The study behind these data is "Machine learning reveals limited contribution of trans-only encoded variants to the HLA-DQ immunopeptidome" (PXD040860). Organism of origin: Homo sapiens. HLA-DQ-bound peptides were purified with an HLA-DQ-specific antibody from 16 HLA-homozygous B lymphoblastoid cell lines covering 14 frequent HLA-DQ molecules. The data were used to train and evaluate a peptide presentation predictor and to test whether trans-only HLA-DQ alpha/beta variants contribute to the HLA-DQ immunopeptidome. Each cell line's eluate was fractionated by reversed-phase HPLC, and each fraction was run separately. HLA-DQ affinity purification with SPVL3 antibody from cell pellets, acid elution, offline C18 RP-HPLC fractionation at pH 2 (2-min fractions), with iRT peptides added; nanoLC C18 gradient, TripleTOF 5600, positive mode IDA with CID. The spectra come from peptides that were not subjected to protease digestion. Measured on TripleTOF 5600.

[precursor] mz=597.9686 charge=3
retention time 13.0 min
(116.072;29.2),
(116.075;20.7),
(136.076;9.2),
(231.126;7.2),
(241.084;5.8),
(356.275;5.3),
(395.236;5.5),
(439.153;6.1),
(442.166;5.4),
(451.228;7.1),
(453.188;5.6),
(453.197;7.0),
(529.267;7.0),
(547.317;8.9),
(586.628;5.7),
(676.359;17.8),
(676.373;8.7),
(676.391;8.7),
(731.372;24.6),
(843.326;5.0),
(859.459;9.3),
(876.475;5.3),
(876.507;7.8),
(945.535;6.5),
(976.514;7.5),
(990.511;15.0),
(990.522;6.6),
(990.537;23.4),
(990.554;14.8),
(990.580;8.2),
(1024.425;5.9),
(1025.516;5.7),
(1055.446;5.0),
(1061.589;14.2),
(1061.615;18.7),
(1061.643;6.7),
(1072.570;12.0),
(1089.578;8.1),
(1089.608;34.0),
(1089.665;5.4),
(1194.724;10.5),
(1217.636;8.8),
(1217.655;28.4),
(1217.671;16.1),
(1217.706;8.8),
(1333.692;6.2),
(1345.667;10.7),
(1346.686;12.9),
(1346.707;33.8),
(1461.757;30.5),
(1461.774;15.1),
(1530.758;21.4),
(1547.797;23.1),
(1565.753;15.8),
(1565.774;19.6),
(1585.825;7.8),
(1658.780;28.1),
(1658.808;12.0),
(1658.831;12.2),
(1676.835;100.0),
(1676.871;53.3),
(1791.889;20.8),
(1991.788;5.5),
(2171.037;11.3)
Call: RKVYELSNVQEDSQP
Confidence: almost certain
Other contenders: none found
Mods: none
Chemical formula: C76H122N22O28
Theoretical neutral mass: 1790.8799 Da
Precursor error: +2.3 ppm
Bond coverage: 9 of 14
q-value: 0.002
Species: Homo sapiens
Stretches of unproven order: R1-E5, S13-Q14
Explained peaks:
| m/z | ion |
|---|---|
| 116.072 | y1 |
| 136.076 | imm(Y) |
| 356.275 | a3 |
| 395.236 | b6 2+ |
| 676.373 | b5 |
| 731.372 | b12 2+ |
| 859.459 | b7-NH3 |
| 876.507 | b7 |
| 990.537 | b8 |
| 1061.615 | a9 |
| 1072.570 | b9-NH3 |
| 1089.608 | b9 |
| 1217.671 | b10 |
| 1346.707 | b11 |
| 1461.757 | b12 |
| 1530.758 | b13-H2O |
| 1658.808 | b14-H2O |
| 1676.835 | b14 |
| 1791.889 | p |